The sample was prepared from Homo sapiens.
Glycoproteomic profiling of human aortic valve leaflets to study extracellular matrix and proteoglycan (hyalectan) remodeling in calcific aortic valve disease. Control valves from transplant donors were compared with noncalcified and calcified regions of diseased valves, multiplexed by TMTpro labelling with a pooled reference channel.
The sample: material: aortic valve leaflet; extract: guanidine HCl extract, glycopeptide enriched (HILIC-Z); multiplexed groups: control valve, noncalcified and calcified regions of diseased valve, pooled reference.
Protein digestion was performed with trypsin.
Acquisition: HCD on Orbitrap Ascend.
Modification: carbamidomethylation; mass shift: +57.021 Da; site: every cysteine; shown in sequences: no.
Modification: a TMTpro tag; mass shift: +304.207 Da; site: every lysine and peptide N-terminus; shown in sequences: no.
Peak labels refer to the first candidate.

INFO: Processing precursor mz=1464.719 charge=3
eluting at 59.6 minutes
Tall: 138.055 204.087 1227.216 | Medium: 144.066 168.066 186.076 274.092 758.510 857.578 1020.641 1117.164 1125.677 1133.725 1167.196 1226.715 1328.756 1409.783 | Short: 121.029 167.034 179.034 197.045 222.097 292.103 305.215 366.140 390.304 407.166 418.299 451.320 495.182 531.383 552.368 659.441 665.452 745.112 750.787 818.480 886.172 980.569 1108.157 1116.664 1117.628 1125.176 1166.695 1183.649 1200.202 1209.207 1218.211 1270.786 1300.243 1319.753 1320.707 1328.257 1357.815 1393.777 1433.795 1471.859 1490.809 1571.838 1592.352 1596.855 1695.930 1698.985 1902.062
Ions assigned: [(204.087, "HexNAc oxonium"), (1227.216, "Y1++"), (138.055, "HexNAc fragment oxonium"), (186.076, "HexNAc-H2O oxonium"), (1125.677, "Y0++"), (144.066, "HexNAc fragment oxonium"), (168.066, "HexNAc-2H2O oxonium"), (274.092, "NeuAc-H2O oxonium"), (1328.756, "Y2++"), (857.578, "b5"), (1133.725, "b7"), (758.510, "b4"), (1409.783, "Y3++"), (1020.641, "b6"), (1490.809, "Y4++"), (659.441, "b3"), (552.368, "y2"), (818.480, "Y1+++"), (366.140, "HexHexNAc oxonium"), (418.299, "b1"), (1270.786, "b8"), (531.383, "b2"), (451.320, "y1"), (292.103, "NeuAc oxonium"), (750.787, "Y0+++"), (1357.815, "b9"), (886.172, "Y2+++"), (1571.838, "Y5++"), (1117.628, "y7"), (1300.243, "Y1+Fuc++"), (1471.859, "b10"), (1698.985, "b12"), (980.569, "y6"), (305.215, "intact tag"), (1393.777, "y9"), (665.452, "y3"), (390.304, "a1")]
Assignment: LLQVVYLHSNN[Glycan:HexNAc6Hex3Fuc1NeuAc1]ITK
Certainty: 90%
Modified residues: an N-glycan of composition HexNAc6Hex3Fuc1NeuAc1 on N11 | Chemical formula: C174[13C]14H309N29[15N]4O84 | Calculated mass: 4391.1273 Da | Backbone bonds with an ion: 13 of 13 | From protein: Biglycan (BGN, P21810) | Protein positions: 301-314 | Organism: Homo sapiens | Precursor neutral mass: 4391.135 Da | Order taken from the database: none